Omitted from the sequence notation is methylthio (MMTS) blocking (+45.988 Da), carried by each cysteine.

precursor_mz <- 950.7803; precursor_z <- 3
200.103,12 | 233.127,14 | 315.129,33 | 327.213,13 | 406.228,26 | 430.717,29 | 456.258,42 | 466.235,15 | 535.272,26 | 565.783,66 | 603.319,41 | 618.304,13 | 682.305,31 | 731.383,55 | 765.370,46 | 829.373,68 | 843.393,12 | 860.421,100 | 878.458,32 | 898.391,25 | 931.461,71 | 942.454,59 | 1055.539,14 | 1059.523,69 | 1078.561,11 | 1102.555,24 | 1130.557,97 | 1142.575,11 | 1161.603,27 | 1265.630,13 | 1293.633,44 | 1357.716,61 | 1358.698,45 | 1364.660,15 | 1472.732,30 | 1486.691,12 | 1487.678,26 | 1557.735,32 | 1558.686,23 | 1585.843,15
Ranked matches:
  RAVEFQEAQAYADDNSLLFM(ox)ETSAK 99%
PTMs: oxidation on M20
Precursor mass error: +0.4 ppm
Matched intensity: 71%
Bonds covered: 17 of 24
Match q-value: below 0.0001
From protein: Ras-related protein Rab-5C (RAB5C, P51148)
Species: Homo sapiens
Residues the ladder does not order: R1-V3, D13-N15, T22-K25
Peak labels:
mz,ion
200.103,internal AQ
327.213,b3
406.228,y4
430.717,b7 2+
456.258,b4
466.235,b8 2+
535.272,y5
565.783,b10 2+
603.319,b5
682.305,y6
731.383,b6
829.373,y7
843.393,b7-NH3
860.421,b7
878.458,y8-CH4SO
898.391,b16 2+
931.461,b8
942.454,y8
1055.539,y9
1059.523,b9
1130.557,b10
1142.575,y10
1265.630,a11
1293.633,b11
1364.660,b12

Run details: The sample comes from Homo sapiens. Conditions of this sample: strain: HEK293T; material: cells (anti-FLAG immunoprecipitate); treatment: empty vector control; time: 48 h after transfection; extract: glycine eluate, trypsin digest. enzyme=trypsin. Fragmentation by HCD; spectra measured on Q Exactive.